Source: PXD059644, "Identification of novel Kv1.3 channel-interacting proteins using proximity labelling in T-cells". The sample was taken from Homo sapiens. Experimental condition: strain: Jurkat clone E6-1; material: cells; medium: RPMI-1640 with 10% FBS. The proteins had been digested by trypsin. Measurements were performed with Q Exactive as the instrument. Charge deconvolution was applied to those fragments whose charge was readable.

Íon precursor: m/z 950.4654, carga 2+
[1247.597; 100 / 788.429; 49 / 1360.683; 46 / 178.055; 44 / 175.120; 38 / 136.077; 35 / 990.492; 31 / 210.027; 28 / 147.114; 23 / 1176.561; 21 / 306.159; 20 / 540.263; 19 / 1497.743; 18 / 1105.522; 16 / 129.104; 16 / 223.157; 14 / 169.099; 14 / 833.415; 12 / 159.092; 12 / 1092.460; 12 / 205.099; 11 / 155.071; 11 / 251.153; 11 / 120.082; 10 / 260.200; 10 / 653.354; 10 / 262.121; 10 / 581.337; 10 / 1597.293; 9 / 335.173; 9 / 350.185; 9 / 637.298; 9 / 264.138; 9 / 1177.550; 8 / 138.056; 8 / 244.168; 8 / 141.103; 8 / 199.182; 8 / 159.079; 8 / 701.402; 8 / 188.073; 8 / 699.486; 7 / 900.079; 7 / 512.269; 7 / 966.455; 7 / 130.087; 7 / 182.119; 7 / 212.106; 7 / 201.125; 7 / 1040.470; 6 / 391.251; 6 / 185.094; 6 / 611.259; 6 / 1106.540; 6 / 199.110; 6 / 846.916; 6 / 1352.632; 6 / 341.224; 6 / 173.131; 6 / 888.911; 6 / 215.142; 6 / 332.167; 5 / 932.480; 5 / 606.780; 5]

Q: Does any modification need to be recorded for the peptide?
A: No reportable modification.

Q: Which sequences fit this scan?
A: SFPAHLAADSDSPSTQLR
Chance of being right: 0.99
Other contenders: n/a

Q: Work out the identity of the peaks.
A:
ion	m/z
y1	175.120
y6	701.402
y7	788.429
y9	990.492
y10	1105.522
y11	1176.561
y12	1247.597
y13	1360.683
y14	1497.743
y16²⁺	833.415
b3	332.167
b5	540.263
b6	653.354
a5	512.269
int. PA-CO	141.103
int. PA	169.099
int. SP	185.094
int. HL-CO	223.157
int. HL	251.153
int. PAH	306.159
imm(F)	120.082

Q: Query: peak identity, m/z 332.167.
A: The annotation at m/z 332.167 is b3, which stands for the first 3 residues (SFP), charge 1+.

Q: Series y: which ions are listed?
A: y1, y6, y7, y9, y10, y11, y12, y13, y14 and y16.

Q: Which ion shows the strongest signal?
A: The peak at m/z 1247.597 comes from y12, that is, the last 12 residues (AADSDSPSTQLR), charge 1+.